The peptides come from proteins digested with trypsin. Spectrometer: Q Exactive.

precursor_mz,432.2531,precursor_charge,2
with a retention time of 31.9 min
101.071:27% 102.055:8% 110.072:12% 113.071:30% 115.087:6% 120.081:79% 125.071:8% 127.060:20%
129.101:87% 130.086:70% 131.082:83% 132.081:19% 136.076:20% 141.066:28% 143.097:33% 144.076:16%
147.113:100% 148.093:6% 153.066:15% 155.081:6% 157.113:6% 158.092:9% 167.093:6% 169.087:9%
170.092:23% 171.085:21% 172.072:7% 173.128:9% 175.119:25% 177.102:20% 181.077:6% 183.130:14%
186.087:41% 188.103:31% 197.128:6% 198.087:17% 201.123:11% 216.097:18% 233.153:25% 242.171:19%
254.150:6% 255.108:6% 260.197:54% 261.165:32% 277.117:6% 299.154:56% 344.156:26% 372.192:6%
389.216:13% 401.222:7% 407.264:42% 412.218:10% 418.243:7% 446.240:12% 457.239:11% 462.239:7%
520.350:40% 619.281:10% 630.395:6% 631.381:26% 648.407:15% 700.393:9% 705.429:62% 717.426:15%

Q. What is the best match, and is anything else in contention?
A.
1. [Carbamidomethyl]-TGQLFLK (prob. 0.90)

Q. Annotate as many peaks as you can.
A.
| m/z | ion |
|---|---|
| 147.113 | y1 |
| 129.101 | y1-H2O |
| 131.082 | a1 |
| 120.081 | F immonium |
| 130.086 | y1-NH3 |
| 705.429 | y6 |
| 260.197 | y2 |
| 407.264 | y3 |
| 186.087 | internal-GQ |
| 520.350 | y4 |
| 188.103 | a2 |
| 101.071 | Q immonium |
| 631.381 | y5-NH3 |
| 344.156 | b3 |
| 216.097 | b2 |
| 198.087 | b2-H2O |
| 648.407 | y5 |
| 389.216 | internal-QLF |
| 446.240 | internal-GQLF |
| 457.239 | b4 |
| 158.092 | internal-GQ-CO |

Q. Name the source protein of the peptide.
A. Pre-mRNA-processing-splicing factor 8 (PRPF8, Q6P2Q9), residues 1814 to 1820.

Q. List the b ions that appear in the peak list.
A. b2, b3 and b4.

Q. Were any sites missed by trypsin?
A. Count: 0.